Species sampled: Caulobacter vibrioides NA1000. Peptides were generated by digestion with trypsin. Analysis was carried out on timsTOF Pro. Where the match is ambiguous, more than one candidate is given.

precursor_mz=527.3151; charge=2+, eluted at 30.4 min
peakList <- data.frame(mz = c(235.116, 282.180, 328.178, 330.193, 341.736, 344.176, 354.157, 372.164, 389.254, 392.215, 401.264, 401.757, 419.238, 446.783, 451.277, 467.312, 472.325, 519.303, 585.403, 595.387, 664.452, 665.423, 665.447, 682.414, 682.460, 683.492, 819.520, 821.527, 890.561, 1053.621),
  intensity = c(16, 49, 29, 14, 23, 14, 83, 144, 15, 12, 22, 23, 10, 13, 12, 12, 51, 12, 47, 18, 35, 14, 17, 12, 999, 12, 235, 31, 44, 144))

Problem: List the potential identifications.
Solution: YAHPIALLR
Chance of being right: 99%

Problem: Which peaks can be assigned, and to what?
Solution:
* 682.460 = y6
* 819.520 = y7
* 1053.621 = p
* 372.164 = b3
* 354.157 = b3-H2O
* 472.325 = y4
* 282.180 = internal PIA
* 585.403 = y5
* 890.561 = y8
* 341.736 = y6 2+
* 401.757 = y7-NH3 2+
* 235.116 = b4 2+
* 665.423 = y6-NH3
* 344.176 = a3
* 419.238 = internal AHPI

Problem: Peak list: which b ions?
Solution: b3 and b4.

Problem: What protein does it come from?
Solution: Biotin synthesis protein bioC (bioC, A0A0H3C6I4), residues 206 to 214.

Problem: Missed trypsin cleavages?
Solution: Missed cleavages: none.